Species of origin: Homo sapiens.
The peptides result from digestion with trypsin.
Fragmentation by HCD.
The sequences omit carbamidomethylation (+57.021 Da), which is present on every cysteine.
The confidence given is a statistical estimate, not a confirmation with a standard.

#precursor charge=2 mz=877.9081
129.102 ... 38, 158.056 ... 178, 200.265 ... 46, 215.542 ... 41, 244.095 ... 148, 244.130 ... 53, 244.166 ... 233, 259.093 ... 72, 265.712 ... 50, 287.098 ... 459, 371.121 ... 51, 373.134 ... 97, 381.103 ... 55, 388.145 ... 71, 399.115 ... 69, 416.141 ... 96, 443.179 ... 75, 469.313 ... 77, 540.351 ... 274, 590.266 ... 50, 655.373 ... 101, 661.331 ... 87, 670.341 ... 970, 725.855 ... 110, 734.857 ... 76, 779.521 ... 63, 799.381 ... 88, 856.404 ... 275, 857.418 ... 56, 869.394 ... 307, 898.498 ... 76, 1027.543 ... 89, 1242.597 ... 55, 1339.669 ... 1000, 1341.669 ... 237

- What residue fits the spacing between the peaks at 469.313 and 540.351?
  The residue mass of alanine (A) is 71.037, which matches the gap of 71.038.

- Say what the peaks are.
  244.166 y(2), 469.313 y(4), 540.351 y(5), 655.373 y(6), 1339.669 y(12), 670.341 y(12)^2, 734.857 y(13)^2, 799.381 y(14)^2, 158.056 b(1), 287.098 b(2), 416.141 b(3), 129.102 y(1)-H2O, 661.331 y(12)-H2O^2, 725.855 y(13)-H2O^2, 399.115 b(3)-NH3, 388.145 a(3), 869.394 p-NH3^2, 259.093 internal EE, 443.179 internal EEPS

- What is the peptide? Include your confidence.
  [Carbamyl]-NEEPSEEEIDAPKPK 0.99

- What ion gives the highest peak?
  That peak, m/z 1339.669, is y(12): the last 12 residues (PSEEEIDAPKPK), charge 1+.

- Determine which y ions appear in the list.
  y2, y4, y5, y6, y12, y13 and y14.

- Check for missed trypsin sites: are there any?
  Count: 0.